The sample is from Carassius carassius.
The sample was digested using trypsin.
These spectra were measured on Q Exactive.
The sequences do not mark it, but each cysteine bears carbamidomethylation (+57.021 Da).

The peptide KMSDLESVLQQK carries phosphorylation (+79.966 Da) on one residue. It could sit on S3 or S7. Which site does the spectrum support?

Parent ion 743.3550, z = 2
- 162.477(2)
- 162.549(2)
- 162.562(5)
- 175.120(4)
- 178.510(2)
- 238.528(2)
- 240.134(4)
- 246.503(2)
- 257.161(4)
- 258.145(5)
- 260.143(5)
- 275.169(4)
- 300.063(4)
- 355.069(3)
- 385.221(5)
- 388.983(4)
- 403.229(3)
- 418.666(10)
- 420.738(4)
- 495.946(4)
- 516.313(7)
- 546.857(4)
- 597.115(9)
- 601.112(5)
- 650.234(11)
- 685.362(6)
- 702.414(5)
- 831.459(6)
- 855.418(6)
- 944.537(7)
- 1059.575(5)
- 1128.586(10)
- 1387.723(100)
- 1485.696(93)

The position is S3, as in KMS(ph)DLESVLQQK. The signal assigned to y7 at 831.459, y8 at 944.537 and y9 at 1059.575 is compatible with S3 and not with S7.

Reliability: 0.99
Matched peaks: 1485.696 = precursor, 1128.586 = y10-H3PO4, 944.537 = y8, 516.313 = y4, 831.459 = y7, 1059.575 = y9, 258.145 = y2-NH3, 260.143 = b2, 385.221 = y3-H2O, 702.414 = y6, 275.169 = y2, 257.161 = y2-H2O, 403.229 = y3